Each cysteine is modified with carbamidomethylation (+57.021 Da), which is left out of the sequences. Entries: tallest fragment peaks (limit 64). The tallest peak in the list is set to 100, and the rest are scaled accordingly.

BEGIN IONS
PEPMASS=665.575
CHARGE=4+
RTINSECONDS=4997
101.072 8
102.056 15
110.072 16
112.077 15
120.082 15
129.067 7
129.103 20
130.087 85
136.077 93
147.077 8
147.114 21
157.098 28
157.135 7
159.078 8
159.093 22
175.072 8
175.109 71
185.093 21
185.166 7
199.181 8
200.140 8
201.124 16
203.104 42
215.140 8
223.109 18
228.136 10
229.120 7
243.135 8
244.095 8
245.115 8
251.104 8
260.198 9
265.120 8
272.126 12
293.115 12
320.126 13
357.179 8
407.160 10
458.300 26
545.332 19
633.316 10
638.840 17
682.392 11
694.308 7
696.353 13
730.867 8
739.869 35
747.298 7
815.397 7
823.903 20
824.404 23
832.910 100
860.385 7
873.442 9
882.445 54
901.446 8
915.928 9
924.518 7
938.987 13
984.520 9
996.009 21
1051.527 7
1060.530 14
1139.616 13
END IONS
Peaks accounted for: {"147.114": "y1 +K", "260.198": "y2 +L", "458.300": "y4 +PT", "545.332": "y5 +S", "682.392": "y6 +H", "228.136": "y6^3", "924.518": "y8 +EL", "1139.616": "y10 +SQ", "638.840": "y11^2 +H", "696.353": "y12^2 +D", "739.869": "y13^2 +S", "832.910": "y14^2 +W", "882.445": "y15^2 +V", "938.987": "y16^2 +L", "996.009": "y17^2 +N", "1060.530": "y18^2 +Q[+0.9840]", "203.104": "b2 +TT", "129.103": "y1-H2O", "130.087": "y1-NH3", "730.867": "y13-H2O^2", "823.903": "y14-H2O^2", "824.404": "y14-NH3^2", "873.442": "y15-H2O^2", "1051.527": "y18-H2O^2", "185.093": "b2-H2O", "272.126": "b3-H2O", "175.109": "a2", "147.077": "internal-SS-CO", "175.072": "internal-SS", "215.140": "internal-TL", "223.109": "internal-SY-CO", "243.135": "internal-EL", "244.095": "internal-Q[+0.9840]N", "251.104": "internal-SY", "265.120": "internal-YQ[+0.9840]-CO", "293.115": "internal-YQ[+0.9840]", "357.179": "internal-Q[+0.9840]NL", "407.160": "internal-YQ[+0.9840]N", "101.072": "imm Q", "102.056": "imm E", "110.072": "imm H", "136.077": "imm Y", "159.093": "imm W"}
Best candidate: TTSSYQ[+0.9840]NLVWSDHSQELHSPTLK
ID confidence: strong, 85%
Also possible: TTSSYQN[+0.9840]LVWSDHSQELHSPTLK, very weak, 10%
Localization is not certain.
Modifications: deamidation on Q6; Formula: C116H175N31O41; Calculated monoisotopic mass: 2658.2562 Da; Intensity explained: 82%; Bond coverage: 16 of 22; Protein: Protein POF1B (POF1B, Q8WVV4); Precursor neutral mass: 2658.271 Da

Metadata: Sample species: Homo sapiens. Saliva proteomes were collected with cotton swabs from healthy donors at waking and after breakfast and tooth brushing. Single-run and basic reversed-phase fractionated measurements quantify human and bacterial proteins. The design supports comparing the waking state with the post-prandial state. Conditions of this sample: material: saliva; clinical group: healthy. enzyme=trypsin. These are HCD spectra.